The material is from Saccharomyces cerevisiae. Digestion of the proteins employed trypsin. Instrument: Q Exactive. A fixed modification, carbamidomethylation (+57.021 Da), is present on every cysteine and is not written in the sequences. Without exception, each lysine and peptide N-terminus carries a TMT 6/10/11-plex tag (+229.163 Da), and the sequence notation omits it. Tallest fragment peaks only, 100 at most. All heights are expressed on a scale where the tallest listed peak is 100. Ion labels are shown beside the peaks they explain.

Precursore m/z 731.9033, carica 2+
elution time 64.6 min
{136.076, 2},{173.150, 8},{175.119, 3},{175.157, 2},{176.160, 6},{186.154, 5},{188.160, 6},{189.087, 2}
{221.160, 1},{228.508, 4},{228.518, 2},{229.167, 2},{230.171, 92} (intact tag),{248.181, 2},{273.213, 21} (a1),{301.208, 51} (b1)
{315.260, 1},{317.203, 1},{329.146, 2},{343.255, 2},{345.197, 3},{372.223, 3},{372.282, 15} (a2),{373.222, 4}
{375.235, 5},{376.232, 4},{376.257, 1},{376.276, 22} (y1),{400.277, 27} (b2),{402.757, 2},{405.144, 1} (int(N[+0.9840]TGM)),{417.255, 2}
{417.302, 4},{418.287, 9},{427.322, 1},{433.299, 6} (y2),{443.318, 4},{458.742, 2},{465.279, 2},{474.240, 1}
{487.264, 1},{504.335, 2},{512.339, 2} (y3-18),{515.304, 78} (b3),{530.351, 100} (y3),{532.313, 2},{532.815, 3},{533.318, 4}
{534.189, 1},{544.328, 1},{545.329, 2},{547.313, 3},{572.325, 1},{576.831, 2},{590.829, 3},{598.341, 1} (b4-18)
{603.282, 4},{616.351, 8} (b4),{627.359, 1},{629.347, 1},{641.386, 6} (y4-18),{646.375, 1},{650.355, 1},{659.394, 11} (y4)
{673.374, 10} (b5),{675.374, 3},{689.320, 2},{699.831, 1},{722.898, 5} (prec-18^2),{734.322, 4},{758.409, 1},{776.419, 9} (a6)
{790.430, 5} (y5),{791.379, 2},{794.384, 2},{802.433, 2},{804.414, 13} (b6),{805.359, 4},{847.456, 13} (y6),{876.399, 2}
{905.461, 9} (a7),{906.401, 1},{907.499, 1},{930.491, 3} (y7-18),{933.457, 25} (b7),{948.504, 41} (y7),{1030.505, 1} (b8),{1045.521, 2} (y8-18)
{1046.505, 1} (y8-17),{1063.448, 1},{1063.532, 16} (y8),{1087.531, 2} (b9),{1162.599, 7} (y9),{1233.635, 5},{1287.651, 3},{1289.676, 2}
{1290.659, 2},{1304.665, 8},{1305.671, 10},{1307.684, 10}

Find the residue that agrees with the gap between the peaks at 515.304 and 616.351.
Gap 101.047: threonine (T), residue mass 101.048.

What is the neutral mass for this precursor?
(m/z − 1.00728) × 2 = 1461.792 Da.

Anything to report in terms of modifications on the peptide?
Yes. Modification list: deamidation on N3.

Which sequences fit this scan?
#1 AVN[+0.9840]TGMEPGK	99%